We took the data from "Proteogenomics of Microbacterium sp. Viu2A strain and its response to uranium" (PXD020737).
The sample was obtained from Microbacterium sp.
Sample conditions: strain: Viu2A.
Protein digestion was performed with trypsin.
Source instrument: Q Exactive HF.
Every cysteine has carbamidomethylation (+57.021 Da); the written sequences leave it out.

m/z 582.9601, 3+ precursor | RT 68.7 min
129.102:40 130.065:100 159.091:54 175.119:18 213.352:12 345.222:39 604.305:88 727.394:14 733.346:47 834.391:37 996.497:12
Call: KLLDEAGWTEGSDGIR
Confidence: highly likely
Monoisotopic mass: 1745.8584 Da; Intensity explained: 67%; Cleavages seen: 6 of 15; Precursor neutral mass: 1745.858 Da
Annotation:
y1: 175.12
y3: 345.22
y6: 604.31
y7: 733.35
y8: 834.39
b7: 727.39
b9-H2O: 996.50
immonium W: 159.09